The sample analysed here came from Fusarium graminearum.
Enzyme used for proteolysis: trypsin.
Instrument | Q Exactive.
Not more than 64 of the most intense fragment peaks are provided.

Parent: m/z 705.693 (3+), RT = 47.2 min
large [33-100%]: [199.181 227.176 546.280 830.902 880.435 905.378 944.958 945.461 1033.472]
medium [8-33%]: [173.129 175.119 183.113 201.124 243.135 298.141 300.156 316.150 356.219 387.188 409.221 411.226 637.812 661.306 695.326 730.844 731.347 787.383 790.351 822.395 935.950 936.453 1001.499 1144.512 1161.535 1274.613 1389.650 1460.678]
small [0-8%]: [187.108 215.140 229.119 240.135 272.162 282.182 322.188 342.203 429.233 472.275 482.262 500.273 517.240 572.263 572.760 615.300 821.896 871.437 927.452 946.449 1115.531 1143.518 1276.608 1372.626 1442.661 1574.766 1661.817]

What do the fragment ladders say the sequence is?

The neutral mass of the precursor (m/z 705.693, 3+) is 2114.057 Da.

Reading the y ions from the C-terminus, with water plus a proton (19.018) as the start:
y1 175.119: +156.101 = R
y2 322.188: +147.069 = F
y3 409.221: +87.033 = S
y4 546.280: +137.059 = H
y5 661.306: +115.026 = D
y6 790.351: +129.045 = E
y7 905.378: +115.027 = D
y8 1033.472: +128.094 = K
y9 1161.535: +128.063 = Q
y10 1274.613: +113.078 = L/I
y11 1389.650: +115.037 = D
y12 1460.678: +71.028 = A
From the last y ion to the intact peptide (MH+): 654.39 = an open gap

b ladder (N-terminus first), start = proton (1.007):
b2 227.176: +226.169 = a gap consistent with L/I + L/I
b3 356.219: +129.043 = E

Given the precursor mass, the b ion at 356.219 and the y ion at 1460.678 break bonds that are 299.17 apart: a gap that may be L/I + W (this step gives no order)

From these steps alone: <gap 226.169>E<gap 299.17>ADLQKDEDHSFR. L stands for leucine or isoleucine, which have the same mass.

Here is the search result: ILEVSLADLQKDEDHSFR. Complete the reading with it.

IL accounts for the 226.169 gap (calc. 226.168).
VSL accounts for the 299.17 gap (calc. 299.185).
Its calculated mass is 2114.064 Da, and the precursor gives 2114.057.

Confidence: 0.99
Annotation: 173.129 internal SL-CO | 175.119 y1 | 183.113 internal SL-H2O | 187.108 internal VS | 199.181 a2 | 201.124 internal SL | 215.140 internal LE-CO | 227.176 b2 | 229.119 internal EV | 243.135 internal LE | 272.162 internal SLA | 298.141 internal EVS-H2O | 300.156 internal LAD | 316.150 internal EVS | 322.188 y2 | 342.203 internal LEV | 356.219 b3 | 387.188 internal SLAD | 409.221 y3 | 429.233 internal LEVS | 517.240 y8 2+ | 546.280 y4 | 572.263 y9-H2O 2+ | 572.760 y9-NH3 2+ | 637.812 y10 2+ | 661.306 y5 | 695.326 y11 2+ | 730.844 y12 2+ | 731.347 y12 2+ 13C | 787.383 y13 2+ | 790.351 y6 | 821.896 y14-H2O 2+ | 822.395 y14-NH3 2+ | 830.902 y14 2+ | 871.437 y15-H2O 2+ | 880.435 y15 2+ | 905.378 y7 | 935.950 y16-H2O 2+ | 936.453 y16-NH3 2+ | 944.958 y16 2+ | 945.461 y16 2+ 13C | 1001.499 y17 2+ | 1033.472 y8 | 1143.518 y9-H2O | 1144.512 y9-NH3 | 1161.535 y9 | 1274.613 y10 | 1372.626 y11-NH3 | 1389.650 y11 | 1442.661 y12-H2O | 1460.678 y12